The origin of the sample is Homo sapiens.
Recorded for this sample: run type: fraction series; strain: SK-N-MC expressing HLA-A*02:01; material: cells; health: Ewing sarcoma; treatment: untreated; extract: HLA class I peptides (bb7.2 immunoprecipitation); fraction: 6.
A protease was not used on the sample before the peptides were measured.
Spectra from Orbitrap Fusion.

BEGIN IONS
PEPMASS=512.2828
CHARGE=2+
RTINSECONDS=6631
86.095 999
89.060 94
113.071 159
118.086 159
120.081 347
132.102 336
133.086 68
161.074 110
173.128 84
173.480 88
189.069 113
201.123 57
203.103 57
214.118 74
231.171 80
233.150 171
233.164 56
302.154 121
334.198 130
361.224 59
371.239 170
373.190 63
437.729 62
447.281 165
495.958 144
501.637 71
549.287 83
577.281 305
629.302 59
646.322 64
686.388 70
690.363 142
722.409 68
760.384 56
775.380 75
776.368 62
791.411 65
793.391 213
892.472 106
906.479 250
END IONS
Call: GMLAGFITTL, 0.99
Modifications: none; Molecular formula: C47H78N10O13S; Precursor mass error: +3.9 ppm; Explained intensity: 58%; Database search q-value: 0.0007
Peak annotations: imm L/I at 86.095, imm F at 120.081, y1+ at 132.102, b6+ at 577.281, y2+ at 233.150, y4+ at 447.281, b7+ at 690.363, y3+ at 334.198, b3+ at 302.154, b2+ at 189.069, a2+ at 161.074, a6+ at 549.287, y7+ at 722.409, b8+ at 791.411, b4+ at 373.190, int. TT at 203.103